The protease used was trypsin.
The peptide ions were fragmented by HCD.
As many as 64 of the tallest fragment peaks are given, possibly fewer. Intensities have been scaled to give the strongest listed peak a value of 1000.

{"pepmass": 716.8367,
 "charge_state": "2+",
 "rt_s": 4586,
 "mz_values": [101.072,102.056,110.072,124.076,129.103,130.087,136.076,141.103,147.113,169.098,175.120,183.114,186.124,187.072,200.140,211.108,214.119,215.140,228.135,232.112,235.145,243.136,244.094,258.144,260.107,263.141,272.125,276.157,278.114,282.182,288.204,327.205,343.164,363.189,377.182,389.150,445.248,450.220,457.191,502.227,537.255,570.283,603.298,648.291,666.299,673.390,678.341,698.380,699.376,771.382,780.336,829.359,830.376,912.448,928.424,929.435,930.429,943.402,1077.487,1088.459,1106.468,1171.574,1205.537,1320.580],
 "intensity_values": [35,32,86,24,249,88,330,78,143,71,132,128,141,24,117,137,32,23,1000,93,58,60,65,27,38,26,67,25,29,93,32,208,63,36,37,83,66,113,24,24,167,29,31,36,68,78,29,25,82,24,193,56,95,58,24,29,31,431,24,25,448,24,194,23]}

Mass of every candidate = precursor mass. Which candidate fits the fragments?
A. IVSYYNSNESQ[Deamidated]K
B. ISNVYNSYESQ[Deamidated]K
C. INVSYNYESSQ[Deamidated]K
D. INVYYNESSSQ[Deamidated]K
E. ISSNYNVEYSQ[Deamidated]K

Final answer: D, INVYYNESSSQ[Deamidated]K.

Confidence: high
Peak identities: [(102.056, "imm. E"), (129.103, "y1-H2O"), (130.087, "y1-NH3"), (136.076, "imm. Y"), (147.113, "y1"), (186.124, "int(NV-CO)"), (200.140, "a2"), (211.108, "b2-NH3"), (214.119, "int(NV)"), (228.135, "b2"), (235.145, "int(VY-CO)"), (244.094, "int(NE)"), (258.144, "y2-H2O"), (263.141, "int(VY)"), (276.157, "y2"), (278.114, "int(YN)"), (327.205, "b3"), (363.189, "y3"), (377.182, "int(NVY)"), (450.220, "y4"), (537.255, "y5"), (648.291, "y6-H2O"), (666.299, "y6"), (780.336, "y7"), (943.402, "y8"), (1088.459, "y9-H2O"), (1106.468, "y9"), (1205.537, "y10")]